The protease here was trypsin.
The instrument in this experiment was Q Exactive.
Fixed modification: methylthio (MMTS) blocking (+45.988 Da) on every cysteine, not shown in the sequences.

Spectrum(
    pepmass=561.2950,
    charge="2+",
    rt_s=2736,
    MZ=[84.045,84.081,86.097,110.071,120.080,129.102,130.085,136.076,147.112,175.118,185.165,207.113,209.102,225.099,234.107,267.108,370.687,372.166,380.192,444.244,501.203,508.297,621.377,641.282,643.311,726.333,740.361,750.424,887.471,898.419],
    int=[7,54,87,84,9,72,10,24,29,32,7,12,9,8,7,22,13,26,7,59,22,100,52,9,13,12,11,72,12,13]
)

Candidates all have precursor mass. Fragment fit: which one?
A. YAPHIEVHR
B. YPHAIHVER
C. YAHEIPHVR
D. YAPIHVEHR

It is C, YAHEIPHVR.

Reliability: very high
Assigned peaks: 84.045 (imm(E-H2O)); 86.097 (imm(L/I)); 110.071 (imm(H)); 136.076 (imm(Y)); 175.118 (y1); 207.113 (a2); 209.102 (int(AH)); 267.108 (int(HE)); 372.166 (b3); 380.192 (int(HEI)); 444.244 (y7^2); 501.203 (b4); 508.297 (y4); 621.377 (y5); 750.424 (y6); 887.471 (y7)